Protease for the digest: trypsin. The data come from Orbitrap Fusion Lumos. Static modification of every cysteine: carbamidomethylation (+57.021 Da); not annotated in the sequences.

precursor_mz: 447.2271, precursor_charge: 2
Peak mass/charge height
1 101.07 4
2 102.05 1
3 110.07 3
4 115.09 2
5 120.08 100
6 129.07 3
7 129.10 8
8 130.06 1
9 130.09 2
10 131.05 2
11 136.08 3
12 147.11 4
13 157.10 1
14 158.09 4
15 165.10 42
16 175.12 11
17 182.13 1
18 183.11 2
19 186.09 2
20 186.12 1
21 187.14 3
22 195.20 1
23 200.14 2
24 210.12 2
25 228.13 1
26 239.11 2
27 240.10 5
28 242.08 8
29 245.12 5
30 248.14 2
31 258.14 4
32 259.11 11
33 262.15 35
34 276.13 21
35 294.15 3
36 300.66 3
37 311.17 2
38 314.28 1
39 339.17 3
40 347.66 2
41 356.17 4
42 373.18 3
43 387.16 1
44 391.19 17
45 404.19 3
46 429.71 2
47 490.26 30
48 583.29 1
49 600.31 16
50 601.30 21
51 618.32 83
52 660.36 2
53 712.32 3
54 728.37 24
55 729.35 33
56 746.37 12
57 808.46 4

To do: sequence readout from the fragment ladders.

Precursor record: m/z 447.2271 | charge 2+ | neutral mass 892.440 Da.

y series, C-terminal residue first, counted from water plus a proton (19.018):
y1 175.12: +156.10 = R
y2 262.15: +87.03 = S
y3 391.19: +129.04 = E
y4 490.26: +99.07 = V
y5 618.32: +128.06 = Q
y6 746.37: +128.05 = Q
What remains between the final y ion and the whole peptide (MH+)? 147.08 = F

The b series is read from the N-terminus and starts from a proton (1.007):
b2 276.13: +275.12 = a gap that fits F + Q, or K + M(+15.99) (order open)
b3 404.19: +128.06 = Q

Matched peptide: FQQVESR. Calculated mass: 892.440 Da.

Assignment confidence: firm
Fragment assignments:
imm Q: 101.07
imm E: 102.05
imm F: 120.08
y1-NH3: 158.09
y1: 175.12
y2-NH3: 245.12
a2: 248.14
b2-NH3: 259.11
y2: 262.15
b2: 276.13
y5-H2O++: 300.66
y3-H2O: 373.18
b3-NH3: 387.16
y3: 391.19
b3: 404.19
y4: 490.26
y5-H2O: 600.31
y5-NH3: 601.30
y5: 618.32
y6-H2O: 728.37
y6-NH3: 729.35
y6: 746.37